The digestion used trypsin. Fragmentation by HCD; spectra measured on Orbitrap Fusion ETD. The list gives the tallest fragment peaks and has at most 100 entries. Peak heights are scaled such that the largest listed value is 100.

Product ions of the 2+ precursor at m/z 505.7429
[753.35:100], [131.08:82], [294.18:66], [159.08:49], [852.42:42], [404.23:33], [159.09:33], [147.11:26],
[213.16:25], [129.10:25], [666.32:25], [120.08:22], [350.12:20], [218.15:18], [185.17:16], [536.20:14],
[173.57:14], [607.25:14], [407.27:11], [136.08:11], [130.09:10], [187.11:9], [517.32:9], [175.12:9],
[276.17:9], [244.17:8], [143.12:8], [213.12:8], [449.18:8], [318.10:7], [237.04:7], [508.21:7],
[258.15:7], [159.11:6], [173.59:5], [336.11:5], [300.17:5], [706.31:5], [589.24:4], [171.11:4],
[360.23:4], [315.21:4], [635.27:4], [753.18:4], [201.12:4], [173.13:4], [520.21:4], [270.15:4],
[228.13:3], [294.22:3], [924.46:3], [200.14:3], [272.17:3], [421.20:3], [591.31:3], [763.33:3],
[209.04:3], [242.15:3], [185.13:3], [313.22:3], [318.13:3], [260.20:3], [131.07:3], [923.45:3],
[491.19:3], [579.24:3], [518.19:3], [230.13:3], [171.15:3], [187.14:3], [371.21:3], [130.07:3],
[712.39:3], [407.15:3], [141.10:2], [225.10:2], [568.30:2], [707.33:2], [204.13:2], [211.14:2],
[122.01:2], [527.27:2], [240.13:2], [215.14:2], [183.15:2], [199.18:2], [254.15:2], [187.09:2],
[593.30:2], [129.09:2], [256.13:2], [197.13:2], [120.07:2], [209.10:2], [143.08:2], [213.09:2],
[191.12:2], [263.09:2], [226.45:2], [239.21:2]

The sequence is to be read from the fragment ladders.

The precursor has m/z 505.7429 and charge 2+, which gives a neutral mass of 1009.471 Da.

Take water plus a proton (19.018) as the start and read the y series from the C-terminus:
y1 147.11: +128.09 = K
y2 218.15: +71.04 = A
y3 404.23: +186.08 = W
y4 517.32: +113.09 = L/I
y5 666.32: +149.00 = C(+45.99)
y6 753.35: +87.03 = S
y7 852.42: +99.07 = V
y8 923.45: +71.03 = A
What remains between the final y ion and the whole peptide (MH+)? 87.03 = S

The b ladder begins at 1.007 (a proton) and is read from the N-terminus:
b2 159.08: +158.07 = tentatively A + S, or G + T, order unknown
b3 258.15: +99.07 = V

It matches SAVSC[Methylthio]LWAK, which is 1009.473 Da by calculation. The steps do not tell L from I, so the letters chosen there are not shown by the ladders.

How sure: 0.99
Peak labels: [(147.11, "y1"), (218.15, "y2"), (404.23, "y3"), (517.32, "y4"), (666.32, "y5"), (753.35, "y6"), (852.42, "y7"), (923.45, "y8"), (159.08, "b2"), (258.15, "b3"), (129.10, "y1-H2O"), (130.09, "y1-NH3"), (200.14, "y2-H2O"), (201.12, "y2-NH3"), (240.13, "b3-H2O"), (131.08, "a2"), (143.12, "int(AV-CO)"), (159.11, "int(VS-CO)"), (171.11, "int(AV)"), (187.11, "int(VS)"), (209.04, "int(SC[Methylthio]-CO)"), (237.04, "int(SC[Methylthio])"), (263.09, "int(C[Methylthio]L)"), (300.17, "int(LW)"), (318.10, "int(VSC[Methylthio]-H2O)"), (336.11, "int(VSC[Methylthio])"), (350.12, "int(SC[Methylthio]L)"), (371.21, "int(LWA)"), (520.21, "int(C[Methylthio]LWA)"), (536.20, "int(SC[Methylthio]LW)"), (159.09, "immonium W")]